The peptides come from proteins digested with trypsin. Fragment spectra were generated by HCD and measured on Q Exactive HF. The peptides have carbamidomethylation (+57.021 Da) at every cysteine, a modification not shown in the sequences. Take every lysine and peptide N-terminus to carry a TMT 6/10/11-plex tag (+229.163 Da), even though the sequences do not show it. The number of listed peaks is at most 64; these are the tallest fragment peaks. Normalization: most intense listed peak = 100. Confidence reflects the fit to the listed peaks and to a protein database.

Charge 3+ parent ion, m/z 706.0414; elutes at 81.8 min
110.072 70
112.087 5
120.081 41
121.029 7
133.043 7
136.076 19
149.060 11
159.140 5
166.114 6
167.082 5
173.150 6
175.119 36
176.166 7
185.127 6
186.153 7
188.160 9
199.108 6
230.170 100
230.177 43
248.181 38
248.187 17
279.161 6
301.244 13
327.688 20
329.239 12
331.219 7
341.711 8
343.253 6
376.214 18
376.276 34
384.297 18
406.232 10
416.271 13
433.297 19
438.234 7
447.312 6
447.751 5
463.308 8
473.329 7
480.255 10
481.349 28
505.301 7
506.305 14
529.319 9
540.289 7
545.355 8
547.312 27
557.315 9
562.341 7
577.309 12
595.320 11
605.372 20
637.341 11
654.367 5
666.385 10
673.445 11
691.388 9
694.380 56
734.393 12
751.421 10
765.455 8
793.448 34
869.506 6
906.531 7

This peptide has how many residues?
17 residues long.

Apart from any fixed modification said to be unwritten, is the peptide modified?
No, none to report.

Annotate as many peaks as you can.
- y_1, 175.119
- y_2, 331.219
- y_2^2+, 166.114
- y_4, 557.315
- y_4^2+, 279.161
- y_5, 654.367
- y_5^2+, 327.688
- y_6, 751.421
- y_6^2+, 376.214
- b_1, 329.239
- b_2, 416.271
- b_3, 547.312
- b_4, 694.380
- b_5, 793.448
- b_6, 906.531
- y_4-17, 540.289
- y_5-17, 637.341
- y_6-17, 734.393
- a_1, 301.244
- a_4, 666.385
- a_5, 765.455
- int(PPER), 480.255
- int(PPPER), 577.309
- imm R-17, 112.087
- imm F, 120.081
- tag ion, 230.170

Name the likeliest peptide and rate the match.
1) VSMFVLGTGDEPPPERR, 99%

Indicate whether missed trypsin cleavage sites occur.
1, namely after R16.